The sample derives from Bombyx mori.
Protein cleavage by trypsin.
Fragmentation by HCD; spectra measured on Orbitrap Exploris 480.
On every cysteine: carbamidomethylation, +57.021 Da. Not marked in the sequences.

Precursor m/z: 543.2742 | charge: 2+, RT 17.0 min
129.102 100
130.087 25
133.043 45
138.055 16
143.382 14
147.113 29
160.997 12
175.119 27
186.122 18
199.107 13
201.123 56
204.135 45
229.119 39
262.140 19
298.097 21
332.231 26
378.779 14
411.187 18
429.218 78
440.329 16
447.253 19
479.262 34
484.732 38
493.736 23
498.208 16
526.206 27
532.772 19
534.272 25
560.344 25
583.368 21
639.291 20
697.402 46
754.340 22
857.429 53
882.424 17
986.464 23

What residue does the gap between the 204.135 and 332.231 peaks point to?
The gap comes to 128.096. The residue that fits is lysine (K), residue mass 128.095.

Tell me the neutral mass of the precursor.
Take the m/z, subtract 1.00728, multiply what remains by 2, and you get 1084.534 Da.

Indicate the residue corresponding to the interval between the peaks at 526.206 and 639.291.
The distance between the peaks is 113.085, which fits the residue mass of leucine or isoleucine (L/I), 113.084.

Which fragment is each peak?
129.102 (y1-H2O+), 130.087 (y1-NH3+), 133.043 (imm. C(cam)), 147.113 (y1+), 186.122 (y2-H2O+), 201.123 (a2+), 204.135 (y2+), 229.119 (b2+), 298.097 (internal-CH), 332.231 (y3+), 429.218 (y7++), 447.253 (y4+), 484.732 (y8-H2O++), 493.736 (y8++), 526.206 (b4+), 534.272 (precursor-H2O++), 560.344 (y5+), 639.291 (b5+), 697.402 (y6+), 857.429 (y7+), 882.424 (b7+), 986.464 (y8+)

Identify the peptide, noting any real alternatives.
VECHLDKGK
Match probability: 0.99

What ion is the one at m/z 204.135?
m/z 204.135 represents y2+, namely the last 2 residues (GK), charge 1+.